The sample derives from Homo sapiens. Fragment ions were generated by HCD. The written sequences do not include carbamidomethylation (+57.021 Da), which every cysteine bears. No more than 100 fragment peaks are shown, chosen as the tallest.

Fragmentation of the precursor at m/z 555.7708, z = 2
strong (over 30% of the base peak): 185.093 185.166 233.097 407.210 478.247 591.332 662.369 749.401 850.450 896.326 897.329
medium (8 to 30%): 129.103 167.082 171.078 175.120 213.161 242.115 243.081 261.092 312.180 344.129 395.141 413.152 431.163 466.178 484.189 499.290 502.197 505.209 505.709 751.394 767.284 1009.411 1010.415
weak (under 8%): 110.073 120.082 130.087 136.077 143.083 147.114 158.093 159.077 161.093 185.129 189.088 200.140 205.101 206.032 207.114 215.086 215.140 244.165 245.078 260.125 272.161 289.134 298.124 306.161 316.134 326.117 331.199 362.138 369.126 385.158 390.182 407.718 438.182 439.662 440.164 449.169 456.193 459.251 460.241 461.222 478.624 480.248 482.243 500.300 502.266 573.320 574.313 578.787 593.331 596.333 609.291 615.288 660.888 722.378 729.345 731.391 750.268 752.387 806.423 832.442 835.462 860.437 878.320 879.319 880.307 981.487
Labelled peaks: 158.093 (y1-NH3+), 159.077 (internal SA), 161.093 (internal TS-CO), 171.078 (internal TS-H2O), 175.120 (y1+), 185.129 (internal AL), 189.088 (internal TS), 233.097 (a2+), 242.115 (internal TSA-H2O), 243.081 (b2-H2O+), 260.125 (internal TSA), 261.092 (b2+), 272.161 (internal SAL), 289.134 (y2-NH3+), 306.161 (y2+), 344.129 (b3-H2O+), 362.138 (b3+), 390.182 (y3-NH3+), 407.210 (y3+), 431.163 (b4-H2O+), 449.169 (b4+), 460.241 (y4-H2O+), 461.222 (y4-NH3+), 478.247 (y4+), 482.243 (y9-H2O++), 502.197 (b5-H2O+), 573.320 (y5-H2O+), 591.332 (y5+), 615.288 (b6-H2O+), 662.369 (y6+), 731.391 (y7-H2O+), 749.401 (y7+), 832.442 (y8-H2O+), 850.450 (y8+), 981.487 (y9+)
First choice: EMTSALATMR
Match probability: 0.99
PTMs: none
Explained intensity: 54%
Bond coverage: 9 of 9
Order not fixed by the main ion series: none